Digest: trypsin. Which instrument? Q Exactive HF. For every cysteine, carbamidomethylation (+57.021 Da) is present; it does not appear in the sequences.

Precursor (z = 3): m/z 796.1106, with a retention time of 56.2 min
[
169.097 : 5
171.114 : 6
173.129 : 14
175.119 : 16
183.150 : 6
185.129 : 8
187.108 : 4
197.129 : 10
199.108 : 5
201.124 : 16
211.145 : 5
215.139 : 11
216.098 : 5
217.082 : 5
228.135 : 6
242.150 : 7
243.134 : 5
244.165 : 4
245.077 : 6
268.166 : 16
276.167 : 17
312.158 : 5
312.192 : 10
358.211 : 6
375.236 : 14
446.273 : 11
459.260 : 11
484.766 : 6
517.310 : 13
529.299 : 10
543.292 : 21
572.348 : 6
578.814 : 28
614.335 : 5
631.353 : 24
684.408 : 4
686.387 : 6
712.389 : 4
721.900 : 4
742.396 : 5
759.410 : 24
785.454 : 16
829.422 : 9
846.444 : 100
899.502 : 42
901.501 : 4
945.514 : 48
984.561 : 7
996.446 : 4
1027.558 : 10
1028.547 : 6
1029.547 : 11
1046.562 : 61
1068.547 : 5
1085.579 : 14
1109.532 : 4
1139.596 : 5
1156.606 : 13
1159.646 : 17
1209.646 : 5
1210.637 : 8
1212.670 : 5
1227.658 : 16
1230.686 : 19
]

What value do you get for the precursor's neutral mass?
Subtract 1.00728 from the m/z and multiply the result by 3: 2385.310 Da.

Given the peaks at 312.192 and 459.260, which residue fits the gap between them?
It works out to 147.068, which fits phenylalanine (F) (residue mass 147.068).

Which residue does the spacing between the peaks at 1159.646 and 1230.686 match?
Spacing 71.040 -> alanine (A), residue mass 71.037.

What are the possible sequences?
TPLFLGGVNWAAITVSQNAAVTR
Estimated confidence: very strong, 99%

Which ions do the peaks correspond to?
[(169.097, "int VS-H2O"), (171.114, "a2+"), (173.129, "int TV-CO"), (175.119, "y1+"), (183.150, "int PL-CO"), (185.129, "int AI"), (187.108, "int VS"), (197.129, "int IT-H2O"), (199.108, "b2+"), (201.124, "int TV"), (211.145, "int PL"), (215.139, "int IT"), (216.098, "int SQ"), (228.135, "int LGG"), (242.150, "int AAV"), (276.167, "y2+"), (312.192, "b3+"), (358.211, "y3-NH3+"), (375.236, "y3+"), (446.273, "y4+"), (459.260, "b4+"), (517.310, "y5+"), (572.348, "b5+"), (631.353, "y6+"), (686.387, "b7+"), (759.410, "y7+"), (785.454, "b8+"), (829.422, "y8-NH3+"), (846.444, "y8+"), (899.502, "b9+"), (945.514, "y9+"), (1028.547, "y10-H2O+"), (1046.562, "y10+"), (1068.547, "b10-NH3+"), (1085.579, "b10+"), (1139.596, "b11-NH3+"), (1159.646, "y11+"), (1209.646, "b12-H2O+"), (1210.637, "b12-NH3+"), (1212.670, "y12-H2O+"), (1227.658, "b12+"), (1230.686, "y12+")]

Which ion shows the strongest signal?
The ion y8+ gives the peak at m/z 846.444; it corresponds to the last 8 residues (SQNAAVTR), charge 1+.